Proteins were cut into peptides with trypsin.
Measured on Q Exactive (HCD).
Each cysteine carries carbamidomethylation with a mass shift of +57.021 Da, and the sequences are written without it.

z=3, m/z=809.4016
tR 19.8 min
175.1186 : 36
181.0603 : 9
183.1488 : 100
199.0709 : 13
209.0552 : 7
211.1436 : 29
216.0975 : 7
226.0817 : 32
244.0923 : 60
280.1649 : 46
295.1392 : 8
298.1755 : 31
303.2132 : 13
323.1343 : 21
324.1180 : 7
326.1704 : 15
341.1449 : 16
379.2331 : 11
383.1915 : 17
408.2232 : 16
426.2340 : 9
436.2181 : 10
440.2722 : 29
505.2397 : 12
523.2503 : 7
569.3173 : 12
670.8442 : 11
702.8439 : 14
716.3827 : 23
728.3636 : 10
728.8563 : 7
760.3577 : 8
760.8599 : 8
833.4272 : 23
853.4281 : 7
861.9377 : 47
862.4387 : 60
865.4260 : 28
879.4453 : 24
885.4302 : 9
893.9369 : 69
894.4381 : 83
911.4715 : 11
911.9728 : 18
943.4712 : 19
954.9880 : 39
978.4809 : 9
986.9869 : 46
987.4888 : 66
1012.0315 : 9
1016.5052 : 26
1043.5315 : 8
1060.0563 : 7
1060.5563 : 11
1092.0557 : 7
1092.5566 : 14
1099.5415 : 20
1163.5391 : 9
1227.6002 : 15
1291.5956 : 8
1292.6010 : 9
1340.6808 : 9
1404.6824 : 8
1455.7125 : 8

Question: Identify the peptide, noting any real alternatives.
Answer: ENPISVGPLDLQM[Oxidation]HYFEHKR, 99%

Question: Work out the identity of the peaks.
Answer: 183.1488 (internal PI-CO); 894.4381 (y14^2+ iso1); 893.9369 (y14^2+); 987.4888 (y16^2+ iso1); 244.0923 (b2); 862.4387 (y14-CH4SO^2+ iso1); 861.9377 (y14-CH4SO^2+); 280.1649 (internal PIS-H2O); 986.9869 (y16^2+); 954.9880 (y16-CH4SO^2+); 175.1186 (y1); 226.0817 (b2-H2O); 298.1755 (internal PIS); 440.2722 (y3); 211.1436 (internal PI); 865.4260 (y13^2+); 1016.5052 (y7); 879.4453 (y6); 716.3827 (y5); 833.4272 (y13-CH4SO^2+); 323.1343 (b3-H2O); 1099.5415 (y8-CH4SO); 943.4712 (y15^2+); 911.9728 (y15-CH4SO^2+ iso1); 383.1915 (internal GPLD); 341.1449 (b3); 326.1704 (internal PLD); 1227.6002 (y9-CH4SO); 1092.5566 (y18^2+ iso1); 702.8439 (y10^2+); 303.2132 (y2); 569.3173 (y4); 1060.5563 (y18-CH4SO^2+ iso1); 670.8442 (y10-CH4SO^2+); 911.4715 (y15-CH4SO^2+); 436.2181 (b4-H2O); 728.3636 (y11-CH4SO^2+); 1163.5391 (y8); 978.4809 (y16-NH3^2+); 1340.6808 (y10-CH4SO); 885.4302 (y14-NH3^2+); 1292.6010 (y9 iso1); 1043.5315 (y17^2+); 760.8599 (y11^2+ iso1); 1291.5956 (y9); 760.3577 (y11^2+); 1404.6824 (y10); 1455.7125 (y11-CH4SO); 1060.0563 (y18-CH4SO^2+); 523.2503 (b5-H2O); 324.1180 (b3-NH3); 1092.0557 (y18^2+); 216.0975 (a2)